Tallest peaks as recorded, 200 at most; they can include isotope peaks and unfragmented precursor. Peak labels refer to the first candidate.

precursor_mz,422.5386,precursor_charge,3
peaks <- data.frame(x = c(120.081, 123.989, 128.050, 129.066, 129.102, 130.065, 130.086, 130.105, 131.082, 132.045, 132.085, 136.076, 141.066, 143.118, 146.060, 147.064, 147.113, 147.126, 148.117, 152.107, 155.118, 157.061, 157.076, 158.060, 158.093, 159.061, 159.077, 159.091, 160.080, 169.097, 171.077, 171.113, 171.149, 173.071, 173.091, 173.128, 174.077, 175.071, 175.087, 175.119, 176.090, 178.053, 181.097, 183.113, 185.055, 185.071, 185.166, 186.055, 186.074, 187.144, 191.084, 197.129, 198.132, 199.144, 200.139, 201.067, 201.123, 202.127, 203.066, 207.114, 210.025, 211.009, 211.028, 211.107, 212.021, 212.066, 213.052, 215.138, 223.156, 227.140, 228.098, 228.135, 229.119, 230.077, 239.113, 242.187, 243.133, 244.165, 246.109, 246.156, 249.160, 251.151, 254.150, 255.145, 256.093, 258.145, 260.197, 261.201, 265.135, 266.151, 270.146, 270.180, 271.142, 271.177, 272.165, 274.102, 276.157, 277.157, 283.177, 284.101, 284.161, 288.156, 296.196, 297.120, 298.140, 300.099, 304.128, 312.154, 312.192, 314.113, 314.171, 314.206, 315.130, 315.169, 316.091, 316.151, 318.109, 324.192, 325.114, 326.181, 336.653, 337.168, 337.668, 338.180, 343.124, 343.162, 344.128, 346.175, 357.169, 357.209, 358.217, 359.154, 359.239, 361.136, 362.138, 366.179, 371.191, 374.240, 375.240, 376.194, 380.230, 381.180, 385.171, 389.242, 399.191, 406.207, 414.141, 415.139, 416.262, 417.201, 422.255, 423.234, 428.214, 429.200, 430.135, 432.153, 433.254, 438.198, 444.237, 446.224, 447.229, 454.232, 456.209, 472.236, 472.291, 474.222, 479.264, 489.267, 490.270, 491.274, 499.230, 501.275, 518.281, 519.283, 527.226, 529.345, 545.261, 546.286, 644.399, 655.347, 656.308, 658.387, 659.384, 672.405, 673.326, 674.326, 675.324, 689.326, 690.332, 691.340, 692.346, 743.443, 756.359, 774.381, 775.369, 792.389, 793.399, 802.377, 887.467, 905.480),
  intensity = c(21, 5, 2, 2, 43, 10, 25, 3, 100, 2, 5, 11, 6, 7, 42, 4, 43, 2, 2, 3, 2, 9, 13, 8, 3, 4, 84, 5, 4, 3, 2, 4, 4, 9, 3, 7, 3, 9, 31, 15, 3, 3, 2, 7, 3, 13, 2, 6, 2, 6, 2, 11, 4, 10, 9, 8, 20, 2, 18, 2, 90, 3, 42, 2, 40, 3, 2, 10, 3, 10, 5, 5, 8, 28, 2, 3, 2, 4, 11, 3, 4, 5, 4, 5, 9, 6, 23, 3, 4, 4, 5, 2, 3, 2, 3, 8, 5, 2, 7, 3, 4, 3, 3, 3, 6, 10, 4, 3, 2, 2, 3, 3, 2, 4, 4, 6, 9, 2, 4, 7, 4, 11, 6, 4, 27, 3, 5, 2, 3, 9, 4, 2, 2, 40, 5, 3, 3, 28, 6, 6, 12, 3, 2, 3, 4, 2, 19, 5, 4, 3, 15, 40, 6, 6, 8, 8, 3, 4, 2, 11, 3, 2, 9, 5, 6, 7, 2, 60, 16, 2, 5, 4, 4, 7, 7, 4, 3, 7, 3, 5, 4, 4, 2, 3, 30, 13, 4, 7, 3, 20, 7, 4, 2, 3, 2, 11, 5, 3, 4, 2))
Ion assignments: 147.11 -> y1; 260.20 -> y2; 374.24 -> y3; 489.27 -> y4; 691.34 -> y5; 346.18 -> y5++; 792.39 -> y6; 905.48 -> y7; 159.08 -> b2; 246.11 -> b3; 361.14 -> b4; 474.22 -> b5; 129.10 -> y1-H2O; 130.09 -> y1-NH3; 242.19 -> y2-H2O; 357.21 -> y3-NH3; 472.24 -> y4-NH3; 673.33 -> y5-H2O; 337.17 -> y5-H2O++; 774.38 -> y6-H2O; 775.37 -> y6-NH3; 887.47 -> y7-H2O; 444.24 -> y7-H2O++; 545.26 -> y9-H2O++; 141.07 -> b2-H2O; 228.10 -> b3-H2O; 343.12 -> b4-H2O; 456.21 -> b5-H2O; 131.08 -> a2; 446.22 -> a5; 175.07 -> int(SD-CO); 185.06 -> int(SD-H2O); 187.14 -> int(LT-CO); 197.13 -> int(LT-H2O); 200.14 -> int(NL-CO); 201.12 -> int(DL-CO); 203.07 -> int(SD); 215.14 -> int(LT); 228.14 -> int(NL); 229.12 -> int(DL); 230.08 -> int(DN); 256.09 -> int(ASD-H2O); 274.10 -> int(ASD); 298.14 -> int(SDL-H2O); 304.13 -> int(TW[Oxidation]); 316.15 -> int(SDL); 318.11 -> int(W[Oxidation]D); 343.16 -> int(DNL); 417.20 -> int(SDLT); 432.15 -> int(W[Oxidation]DN); 159.09 -> immonium W; 130.11 -> y1-H2O M+1; 132.09 -> a2 M+1; 148.12 -> y1 M+1; 160.08 -> b2 M+1; 198.13 -> int(LT-H2O) M+1; 202.13 -> int(DL-CO) M+1; 261.20 -> y2 M+1; 337.67 -> y5-H2O++ M+1; 344.13 -> b4-H2O M+1; 362.14 -> b4 M+1; 447.23 -> a5 M+1; 490.27 -> y4 M+1; 491.27 -> y4 M+2; 674.33 -> y5-H2O M+1; 675.32 -> y5-H2O M+2; 692.35 -> y5 M+1; 793.40 -> y6 M+1
Suggested sequence: SASDLTW[Oxidation]DNLK, probability 90%
Mods: oxidation on W7
Chemical formula: C54H84N14O21
Explained intensity: 51%
Bond coverage: 9 of 10
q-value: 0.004
Protein: Serotransferrin (TF, P02787)
Position in protein: 454-464
Order taken from the database: S1-A2

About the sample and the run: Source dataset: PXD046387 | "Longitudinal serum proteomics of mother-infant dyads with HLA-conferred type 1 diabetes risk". Organism(s): Homo sapiens. Recorded for this sample: material: serum; clinical group: HLA-conferred type 1 diabetes risk; time: time of delivery. Protease used: trypsin. Instrument: Q Exactive HF; fragmentation: HCD.